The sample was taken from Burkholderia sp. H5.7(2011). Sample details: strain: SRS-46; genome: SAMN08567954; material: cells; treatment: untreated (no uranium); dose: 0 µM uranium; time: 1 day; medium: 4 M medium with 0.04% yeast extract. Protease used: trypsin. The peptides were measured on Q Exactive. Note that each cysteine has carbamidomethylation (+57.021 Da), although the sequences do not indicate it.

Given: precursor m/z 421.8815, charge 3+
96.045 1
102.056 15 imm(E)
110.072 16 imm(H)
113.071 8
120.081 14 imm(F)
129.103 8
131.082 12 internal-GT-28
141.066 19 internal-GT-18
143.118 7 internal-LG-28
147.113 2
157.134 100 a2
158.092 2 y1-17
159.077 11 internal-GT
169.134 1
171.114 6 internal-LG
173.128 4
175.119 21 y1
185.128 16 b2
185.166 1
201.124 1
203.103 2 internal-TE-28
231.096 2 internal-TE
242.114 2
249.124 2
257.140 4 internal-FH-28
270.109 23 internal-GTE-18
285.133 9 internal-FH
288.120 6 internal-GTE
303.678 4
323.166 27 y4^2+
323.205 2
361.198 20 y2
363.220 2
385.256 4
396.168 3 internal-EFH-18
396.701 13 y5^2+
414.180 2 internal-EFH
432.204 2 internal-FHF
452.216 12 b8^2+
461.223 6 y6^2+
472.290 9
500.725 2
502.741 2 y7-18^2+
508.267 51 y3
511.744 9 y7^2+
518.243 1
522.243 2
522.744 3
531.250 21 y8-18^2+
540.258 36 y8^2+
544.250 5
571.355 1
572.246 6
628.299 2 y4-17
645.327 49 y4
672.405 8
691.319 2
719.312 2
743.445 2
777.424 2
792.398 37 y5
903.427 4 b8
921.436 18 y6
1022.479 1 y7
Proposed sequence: ALGTEFHFWR (confidence 0.99)
Modifications: none
Elemental formula: C61H82N16O14
Calculated mass: 1262.6196 Da
Precursor error: +2.4 ppm
Bonds covered: 8 of 9
Measured neutral mass: 1262.623 Da